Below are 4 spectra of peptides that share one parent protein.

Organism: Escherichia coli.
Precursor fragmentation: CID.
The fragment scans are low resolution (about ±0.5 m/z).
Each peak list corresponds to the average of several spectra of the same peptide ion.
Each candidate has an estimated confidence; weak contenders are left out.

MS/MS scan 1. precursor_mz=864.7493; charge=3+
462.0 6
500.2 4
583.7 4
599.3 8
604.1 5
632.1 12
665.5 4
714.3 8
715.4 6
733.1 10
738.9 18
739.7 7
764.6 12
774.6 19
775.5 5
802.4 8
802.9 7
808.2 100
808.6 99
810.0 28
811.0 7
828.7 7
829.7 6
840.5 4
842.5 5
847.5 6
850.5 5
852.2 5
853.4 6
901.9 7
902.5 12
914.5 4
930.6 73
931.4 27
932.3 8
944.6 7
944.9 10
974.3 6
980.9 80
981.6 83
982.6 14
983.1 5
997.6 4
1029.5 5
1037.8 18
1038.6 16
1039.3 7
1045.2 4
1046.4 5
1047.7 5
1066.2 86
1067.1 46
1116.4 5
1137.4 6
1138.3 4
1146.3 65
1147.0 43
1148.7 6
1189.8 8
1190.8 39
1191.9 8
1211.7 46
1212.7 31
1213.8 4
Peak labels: {"462.0": "b4", "500.2": "y4", "599.3": "y5", "632.1": "b6", "714.3": "y6", "733.1": "b7", "738.9": "y12 2+", "764.6": "y21 3+", "774.6": "y13 2+", "808.2": "y22 3+", "810.0": "y14 2+", "901.9": "y16 2+", "914.5": "y8", "930.6": "y17 2+", "974.3": "b10", "980.9": "y18 2+", "1029.5": "y9", "1037.8": "y19 2+ or b20-H2O 2+", "1066.2": "y20 2+", "1116.4": "b12", "1146.3": "y21 2+", "1211.7": "y22 2+"}
Call: AVMC[Carbamidomethyl]GITGALAAFYHDSLDVNNPR (prob. 99%)

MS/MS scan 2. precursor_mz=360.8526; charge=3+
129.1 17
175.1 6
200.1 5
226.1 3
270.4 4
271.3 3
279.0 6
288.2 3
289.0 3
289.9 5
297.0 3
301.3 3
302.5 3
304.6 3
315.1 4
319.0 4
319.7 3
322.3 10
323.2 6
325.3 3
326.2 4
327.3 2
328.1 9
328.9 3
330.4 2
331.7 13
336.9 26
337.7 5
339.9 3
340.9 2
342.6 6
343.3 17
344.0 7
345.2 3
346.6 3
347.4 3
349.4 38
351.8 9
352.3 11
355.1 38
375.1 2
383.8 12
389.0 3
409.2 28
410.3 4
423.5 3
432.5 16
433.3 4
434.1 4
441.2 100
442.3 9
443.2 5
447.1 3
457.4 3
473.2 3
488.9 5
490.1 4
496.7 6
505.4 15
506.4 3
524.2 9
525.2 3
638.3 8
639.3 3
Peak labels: {"175.1": "y1", "200.1": "b2", "315.1": "b3", "322.3": "y2", "328.1": "b6-NH3 2+ or b6-H2O 2+", "336.9": "b6 2+", "355.1": "p-H2O 3+", "383.8": "y6 2+", "409.2": "y3", "410.3": "y3 M+1", "441.2": "y7 2+", "505.4": "y8 2+", "524.2": "y4", "525.2": "y4 M+1", "638.3": "y5", "639.3": "y5 M+1"}
Call: AKDKNDSFR (prob. 99%)

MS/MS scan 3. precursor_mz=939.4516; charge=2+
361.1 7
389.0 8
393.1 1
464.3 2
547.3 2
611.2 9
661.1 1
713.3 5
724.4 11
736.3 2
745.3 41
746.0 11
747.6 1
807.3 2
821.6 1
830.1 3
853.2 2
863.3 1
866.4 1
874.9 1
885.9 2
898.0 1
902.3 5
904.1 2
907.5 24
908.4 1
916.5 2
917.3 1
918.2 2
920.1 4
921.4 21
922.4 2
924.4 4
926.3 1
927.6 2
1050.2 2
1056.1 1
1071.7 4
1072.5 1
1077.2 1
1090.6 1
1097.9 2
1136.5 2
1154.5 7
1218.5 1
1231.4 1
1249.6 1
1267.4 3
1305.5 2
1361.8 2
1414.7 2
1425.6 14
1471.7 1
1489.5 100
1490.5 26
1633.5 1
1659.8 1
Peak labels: {"361.1": "a4", "389.0": "b4", "464.3": "y4", "611.2": "y5", "724.4": "y6", "745.3": "y13 2+", "904.1": "y16 2+", "907.5": "y8-NH3", "908.4": "y8-NH3 M+1", "924.4": "y8", "1071.7": "y9", "1072.5": "y9 M+1", "1154.5": "b11", "1267.4": "b12", "1305.5": "y11", "1414.7": "b13", "1489.5": "y13", "1490.5": "y13 M+1"}
Call: AM[Oxidation]GIPSSM[Oxidation]FTVIFAM[Oxidation]AR (prob. 99%)

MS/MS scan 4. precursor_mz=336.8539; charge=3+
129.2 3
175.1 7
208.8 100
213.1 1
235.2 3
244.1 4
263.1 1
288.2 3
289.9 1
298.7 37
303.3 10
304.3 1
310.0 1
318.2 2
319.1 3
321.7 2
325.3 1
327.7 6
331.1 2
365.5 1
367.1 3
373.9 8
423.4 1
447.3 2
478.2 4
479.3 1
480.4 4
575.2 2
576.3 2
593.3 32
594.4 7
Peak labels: {"175.1": "y1", "208.8": "y3 2+", "235.2": "a2", "288.2": "b5-H2O 2+", "298.7": "y7 3+", "303.3": "y2", "373.9": "y6 2+", "478.2": "b4", "479.3": "b4 M+1", "593.3": "b5", "594.4": "b5 M+1"}
Call: DFKSDIKR (prob. 99%)

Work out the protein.
Citrate synthase (gltA, P0ABH7).

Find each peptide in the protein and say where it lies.
AVMCGITGALAAFYHDSLDVNNPR (133-156), AKDKNDSFR (292-300), AMGIPSSMFTVIFAMAR (372-388), DFKSDIKR (420-427).

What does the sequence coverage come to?
Together they cover 58 out of 427 residues (14%).